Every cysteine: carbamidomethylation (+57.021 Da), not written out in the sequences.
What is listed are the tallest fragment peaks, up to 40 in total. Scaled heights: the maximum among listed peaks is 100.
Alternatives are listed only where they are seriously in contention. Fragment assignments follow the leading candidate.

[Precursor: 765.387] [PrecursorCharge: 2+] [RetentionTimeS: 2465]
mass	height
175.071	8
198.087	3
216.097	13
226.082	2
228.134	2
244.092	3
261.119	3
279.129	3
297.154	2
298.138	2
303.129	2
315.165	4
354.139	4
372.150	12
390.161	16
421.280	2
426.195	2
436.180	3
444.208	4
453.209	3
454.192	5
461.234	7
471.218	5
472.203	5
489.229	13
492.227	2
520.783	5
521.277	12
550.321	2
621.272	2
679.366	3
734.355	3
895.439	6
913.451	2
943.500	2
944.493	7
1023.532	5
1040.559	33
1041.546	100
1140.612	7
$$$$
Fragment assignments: [(492.227, "y4"), (621.272, "y5 +Q(deam)"), (734.355, "y6 +L"), (944.493, "y8 +PI"), (1041.546, "y9 +P"), (521.277, "y9^2"), (1140.612, "y10 +V"), (175.071, "b2 +SS"), (390.161, "b4 +SQ"), (489.229, "b5 +V"), (1023.532, "y9-H2O"), (244.092, "b3-H2O"), (372.150, "b4-H2O"), (471.218, "b5-H2O"), (472.203, "b5-NH3"), (461.234, "a5"), (198.087, "SQ-H2O internal"), (216.097, "SQ internal"), (228.134, "QV internal"), (297.154, "SQV-H2O internal"), (303.129, "SSQ internal"), (315.165, "SQV internal"), (421.280, "PPIL internal"), (550.321, "PPILQ(deam) internal"), (679.366, "PPILQ(deam)E internal")]
Candidate peptides: {"SSSQVPPILQ(deam)ETDK": 0.99}
Monoisotopic mass: 1528.7621 Da | Intensity explained: 75% | Organism: Homo sapiens | Order not shown by the fragments: S3-Q4, P7-I8, E11-K14

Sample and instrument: The specimen is from Homo sapiens. Protein digestion was performed with trypsin. Precursor fragmentation: HCD.